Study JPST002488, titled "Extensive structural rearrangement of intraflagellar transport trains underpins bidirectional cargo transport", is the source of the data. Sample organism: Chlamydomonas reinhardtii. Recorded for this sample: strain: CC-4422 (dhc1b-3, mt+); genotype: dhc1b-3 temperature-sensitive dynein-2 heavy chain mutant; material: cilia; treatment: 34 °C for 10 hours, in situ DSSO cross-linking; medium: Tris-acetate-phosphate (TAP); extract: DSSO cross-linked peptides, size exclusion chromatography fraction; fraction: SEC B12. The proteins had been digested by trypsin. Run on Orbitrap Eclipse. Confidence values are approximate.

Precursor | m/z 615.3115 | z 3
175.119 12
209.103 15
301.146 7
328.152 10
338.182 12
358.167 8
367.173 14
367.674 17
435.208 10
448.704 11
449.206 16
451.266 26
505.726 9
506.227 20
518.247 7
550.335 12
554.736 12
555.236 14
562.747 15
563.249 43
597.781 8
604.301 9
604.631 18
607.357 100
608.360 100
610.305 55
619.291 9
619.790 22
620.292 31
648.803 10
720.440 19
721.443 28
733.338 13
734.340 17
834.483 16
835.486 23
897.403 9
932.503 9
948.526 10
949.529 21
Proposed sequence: HAHTATNYNNLGVLYR - 99%
Mods: none | Elemental formula: C81H122N26O24 | Theoretical neutral mass: 1842.9125 Da | Error: +0.1 ppm | Intensity explained: 40% | Bond coverage: 12 of 15 | Species: Chlamydomonas reinhardtii | Observed mass: 1842.913 Da
Annotation: 607.357 = y5, 451.266 = y3, 720.440 = y6, 834.483 = y7, 562.747 = b10^2+, 209.103 = b2, 367.173 = b7^2+, 733.338 = b7, 338.182 = y2, 175.119 = y1, 550.335 = y4, 448.704 = b8^2+, 328.152 = b3-18, 948.526 = y8, 619.291 = b6, 505.726 = b9^2+, 358.167 = b7-18^2+, 518.247 = b5, 301.146 = b6-18^2+